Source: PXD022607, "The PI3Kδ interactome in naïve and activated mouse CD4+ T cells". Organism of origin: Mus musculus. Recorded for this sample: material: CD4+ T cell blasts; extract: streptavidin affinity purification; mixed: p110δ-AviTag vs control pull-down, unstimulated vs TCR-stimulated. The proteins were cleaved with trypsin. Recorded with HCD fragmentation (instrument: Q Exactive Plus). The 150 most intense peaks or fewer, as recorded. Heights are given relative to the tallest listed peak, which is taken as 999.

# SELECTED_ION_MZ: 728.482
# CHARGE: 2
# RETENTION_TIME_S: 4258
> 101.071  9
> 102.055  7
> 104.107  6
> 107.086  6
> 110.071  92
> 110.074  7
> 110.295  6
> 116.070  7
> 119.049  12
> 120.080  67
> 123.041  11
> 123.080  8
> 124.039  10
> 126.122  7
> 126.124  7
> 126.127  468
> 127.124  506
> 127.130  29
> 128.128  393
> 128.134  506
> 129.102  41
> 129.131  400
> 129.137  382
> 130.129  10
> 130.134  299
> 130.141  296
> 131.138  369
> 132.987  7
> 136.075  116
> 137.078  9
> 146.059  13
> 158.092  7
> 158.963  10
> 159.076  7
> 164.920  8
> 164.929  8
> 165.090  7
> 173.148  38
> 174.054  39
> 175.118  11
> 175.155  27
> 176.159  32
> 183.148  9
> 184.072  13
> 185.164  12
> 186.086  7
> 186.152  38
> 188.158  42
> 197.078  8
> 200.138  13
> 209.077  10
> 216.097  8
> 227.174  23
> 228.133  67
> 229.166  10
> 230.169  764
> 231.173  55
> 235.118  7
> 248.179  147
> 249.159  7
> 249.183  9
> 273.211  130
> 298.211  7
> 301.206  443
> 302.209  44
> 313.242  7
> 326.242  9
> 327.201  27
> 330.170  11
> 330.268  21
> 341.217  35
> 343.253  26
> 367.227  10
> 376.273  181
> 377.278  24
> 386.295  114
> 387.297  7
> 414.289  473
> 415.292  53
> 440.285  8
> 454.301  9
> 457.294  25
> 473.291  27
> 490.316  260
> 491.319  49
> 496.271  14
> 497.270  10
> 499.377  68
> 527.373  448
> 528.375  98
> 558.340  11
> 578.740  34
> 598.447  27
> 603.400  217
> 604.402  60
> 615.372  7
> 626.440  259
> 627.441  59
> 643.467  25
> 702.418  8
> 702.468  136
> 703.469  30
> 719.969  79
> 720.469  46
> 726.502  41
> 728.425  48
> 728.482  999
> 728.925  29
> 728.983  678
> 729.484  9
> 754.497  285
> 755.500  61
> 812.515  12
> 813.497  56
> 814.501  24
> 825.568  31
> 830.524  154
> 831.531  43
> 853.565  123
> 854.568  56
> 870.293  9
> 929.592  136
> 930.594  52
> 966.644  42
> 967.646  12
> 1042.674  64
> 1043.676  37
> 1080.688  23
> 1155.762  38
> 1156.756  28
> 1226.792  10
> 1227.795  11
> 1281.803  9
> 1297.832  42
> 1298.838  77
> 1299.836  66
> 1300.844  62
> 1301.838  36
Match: [TMT6plex]-ALLVQVINK[TMT6plex]
Probability correct: 0.99
Mods: a TMT 6/10/11-plex tag on the N-terminus and a TMT 6/10/11-plex tag on K9 | Molecular formula: C62[13C]8H124N14[15N]2O16 | Calculated monoisotopic mass: 1454.9590 Da | Species: Mus musculus
Assignments:
101.071: imm Q
126.122: tag reporter
126.124: tag reporter
126.127: tag reporter
127.124: tag reporter
127.130: tag reporter
128.128: tag reporter
128.134: tag reporter
129.131: tag reporter
129.137: tag reporter
130.129: tag reporter
130.134: tag reporter
130.141: tag reporter
131.138: tag reporter
200.138: internal VQ-CO
227.174: internal LL
228.133: internal VQ
230.169: tag ion
231.173: tag ion 13C
273.211: a1
301.206: b1
302.209: b1 13C
326.242: internal LLV
327.201: internal VQV
341.217: internal LVQ
376.273: y1
377.278: y1 13C
386.295: a2
387.297: a2 13C
414.289: b2
415.292: b2 13C
440.285: internal LVQV
454.301: internal LLVQ
473.291: y2-NH3
490.316: y2
491.319: y2 13C
499.377: a3
527.373: b3
528.375: b3 13C
598.447: a4
603.400: y3
604.402: y3 13C
626.440: b4
627.441: b4 13C
702.468: y4
703.469: y4 13C
719.969: p-NH3++
720.469: p-NH3++ 13C
726.502: a5
728.482: p++
728.983: p++ 13C
729.484: p++ 13C2
754.497: b5
755.500: b5 13C
813.497: y5-NH3
814.501: y5-NH3 13C
825.568: a6
830.524: y5
831.531: y5 13C
853.565: b6
854.568: b6 13C
929.592: y6
930.594: y6 13C
966.644: b7
967.646: b7 13C
1042.674: y7
1043.676: y7 13C
1080.688: b8
1155.762: y8
1156.756: y8 13C